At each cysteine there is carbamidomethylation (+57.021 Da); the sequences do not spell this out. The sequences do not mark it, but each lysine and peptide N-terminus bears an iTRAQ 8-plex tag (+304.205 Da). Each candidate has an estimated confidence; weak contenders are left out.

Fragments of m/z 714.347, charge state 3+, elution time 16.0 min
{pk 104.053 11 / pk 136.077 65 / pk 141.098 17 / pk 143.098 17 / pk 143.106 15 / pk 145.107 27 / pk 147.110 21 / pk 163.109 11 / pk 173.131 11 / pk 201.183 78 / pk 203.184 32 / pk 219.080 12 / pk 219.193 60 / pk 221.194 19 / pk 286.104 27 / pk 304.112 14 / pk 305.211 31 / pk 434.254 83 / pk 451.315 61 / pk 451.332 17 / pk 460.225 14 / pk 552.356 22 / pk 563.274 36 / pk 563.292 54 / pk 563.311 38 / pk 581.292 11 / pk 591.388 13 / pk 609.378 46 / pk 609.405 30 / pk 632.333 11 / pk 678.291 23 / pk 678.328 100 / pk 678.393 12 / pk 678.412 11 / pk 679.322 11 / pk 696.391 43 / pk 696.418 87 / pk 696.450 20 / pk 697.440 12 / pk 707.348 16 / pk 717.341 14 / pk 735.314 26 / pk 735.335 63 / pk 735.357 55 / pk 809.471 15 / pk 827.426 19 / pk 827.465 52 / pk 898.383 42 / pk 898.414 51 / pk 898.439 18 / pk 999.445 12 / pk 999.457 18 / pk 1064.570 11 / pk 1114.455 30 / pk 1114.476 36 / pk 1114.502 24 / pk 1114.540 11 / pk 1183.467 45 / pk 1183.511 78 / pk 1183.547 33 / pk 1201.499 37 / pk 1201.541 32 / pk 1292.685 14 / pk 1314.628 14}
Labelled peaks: 451.315 -> y(1) +K | 552.356 -> y(2) +T | 609.378 -> y(3) +G | 696.418 -> y(4) +S | 827.465 -> y(5) +M | 434.254 -> b(1) +E | 563.292 -> b(2) +E | 678.328 -> b(3) +N(deam) | 735.357 -> b(4) +G | 898.414 -> b(5) +Y | 999.457 -> b(6) +T | 1114.476 -> b(7) +D | 1201.499 -> b(8) +S | 591.388 -> y(3)-H2O | 678.412 -> y(4)-H2O | 717.341 -> b(4)-H2O | 1183.511 -> b(8)-H2O | 707.348 -> a(4) | 219.080 -> internal MS | 286.104 -> internal TDS-H2O | 304.112 -> internal TDS | 104.053 -> immonium M | 136.077 -> immonium Y | 305.211 -> intact tag
Potential peptides:
#1 EEN(deam)GYTDSIMSGTK | secure
Calculated monoisotopic mass: 2140.0455 Da
Matched intensity: 50%
Bonds covered: 13 of 13
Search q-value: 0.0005
Observed mass: 2140.019 Da
Residues the ladder does not order: none

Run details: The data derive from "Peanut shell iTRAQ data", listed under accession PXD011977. The sample comes from Arachis hypogaea. Proteomic identification and quantitation of peanut shells under different treatment conditions. Samples were iTRAQ-labelled, pooled into two multiplexed sets, and each set was separated into high-pH reversed-phase fractions analysed by LC-MS/MS. Sample conditions: run type: fraction series; material: shell; extract: high-pH reversed-phase peptide fraction; itraq channels: mixed treatment conditions. The proteins were cleaved with trypsin. The instrument used was TripleTOF 5600.